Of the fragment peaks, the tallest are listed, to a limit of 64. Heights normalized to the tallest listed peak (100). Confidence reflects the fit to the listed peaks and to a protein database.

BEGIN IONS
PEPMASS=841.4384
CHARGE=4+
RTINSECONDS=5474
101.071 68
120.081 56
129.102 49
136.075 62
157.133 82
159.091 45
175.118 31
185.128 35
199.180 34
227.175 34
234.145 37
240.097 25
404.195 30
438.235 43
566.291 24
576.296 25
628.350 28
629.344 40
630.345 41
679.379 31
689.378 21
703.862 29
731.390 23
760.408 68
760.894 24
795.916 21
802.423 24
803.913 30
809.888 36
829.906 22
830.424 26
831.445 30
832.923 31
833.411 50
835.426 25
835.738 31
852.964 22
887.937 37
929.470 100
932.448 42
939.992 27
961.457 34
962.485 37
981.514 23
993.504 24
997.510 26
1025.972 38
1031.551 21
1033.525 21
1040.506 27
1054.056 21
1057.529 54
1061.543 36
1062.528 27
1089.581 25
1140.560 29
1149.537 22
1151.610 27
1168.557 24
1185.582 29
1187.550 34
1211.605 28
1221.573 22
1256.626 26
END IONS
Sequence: AIPVNKPGRFESFFLSSTQAQQSYLQGFSK 90%
Molecular formula: C154H232N40O45
Matched intensity: 38%
Measured neutral mass: 3361.724 Da
Termini: one end was not made by the enzyme
Peak identities: 101.071 immonium Q, 120.081 immonium F, 129.102 y_1-H2O, 136.075 immonium Y, 157.133 a_2, 185.128 b_2, 234.145 y_2, 438.235 y_4, 566.291 y_5, 679.379 y_6, 795.916 b_14^2+, 929.470 y_8, 981.514 b_18-NH3^2+, 1040.506 y_9-NH3, 1054.056 b_19^2+, 1057.529 y_9, 1089.581 b_20^2+, 1168.557 y_10-NH3, 1185.582 y_10, 1256.626 y_11

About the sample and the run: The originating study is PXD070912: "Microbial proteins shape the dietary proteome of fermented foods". Bead-beating lysis in 5% SDS, S-Trap digestion with trypsin, 1 µg peptides on 75 cm PepMap C18 nanoLC, 140 min gradient, Orbitrap Exploris 480 DDA top-15. Recorded for this sample: material: tempeh; extract: SDS lysate, S-Trap tryptic peptides. Proteins were proteolysed with trypsin. Which instrument and fragmentation? Orbitrap Exploris 480 and HCD.